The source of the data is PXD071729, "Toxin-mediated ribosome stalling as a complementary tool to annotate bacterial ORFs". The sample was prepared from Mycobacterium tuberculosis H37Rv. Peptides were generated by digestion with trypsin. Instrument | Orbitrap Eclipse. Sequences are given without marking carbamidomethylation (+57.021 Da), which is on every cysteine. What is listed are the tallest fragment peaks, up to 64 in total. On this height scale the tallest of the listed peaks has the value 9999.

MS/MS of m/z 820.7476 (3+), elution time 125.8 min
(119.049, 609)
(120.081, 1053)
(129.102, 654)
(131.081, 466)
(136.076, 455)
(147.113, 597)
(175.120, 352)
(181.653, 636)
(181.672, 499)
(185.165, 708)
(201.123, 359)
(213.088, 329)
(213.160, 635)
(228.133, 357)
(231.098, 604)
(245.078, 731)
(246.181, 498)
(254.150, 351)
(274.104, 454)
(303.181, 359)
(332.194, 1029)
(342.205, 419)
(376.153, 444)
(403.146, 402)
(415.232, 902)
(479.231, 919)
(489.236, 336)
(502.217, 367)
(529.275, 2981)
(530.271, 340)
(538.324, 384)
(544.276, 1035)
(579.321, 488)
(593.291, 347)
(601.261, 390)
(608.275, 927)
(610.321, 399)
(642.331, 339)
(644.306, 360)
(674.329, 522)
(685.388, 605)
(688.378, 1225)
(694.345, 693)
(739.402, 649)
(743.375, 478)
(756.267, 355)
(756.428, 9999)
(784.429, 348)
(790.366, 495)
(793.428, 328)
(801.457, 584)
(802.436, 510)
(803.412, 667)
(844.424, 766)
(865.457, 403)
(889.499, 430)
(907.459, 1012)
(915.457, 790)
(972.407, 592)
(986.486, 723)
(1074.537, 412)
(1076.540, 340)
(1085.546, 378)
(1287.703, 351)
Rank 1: TEAPDYLPVVLEFAATVDPEAGR
Confidence: 99%
Could also be: none
Mods: none; Error: -0.4 ppm; Explained intensity: 25%; Backbone bonds with an ion: 11 of 22; Observed mass: 2459.221 Da; Order not fixed by the main ion series: T1-E2, A3-L7, P8-V9, L11-A14, P19-E20, A21-G22
Identified fragments:
120.081  Imm-F
136.076  Imm-Y
175.120  y(1)
213.088  b(2)-H2O
231.098  b(2)
303.181  y(3)
342.205  int(VLE)
376.153  int(PDY)
489.236  int(PDYL)
529.275  y(5)
538.324  int(PVVLE)
644.306  y(6)
743.375  y(7)
790.366  b(7)
844.424  y(8)
915.457  y(9)
986.486  b(9)
1085.546  b(10)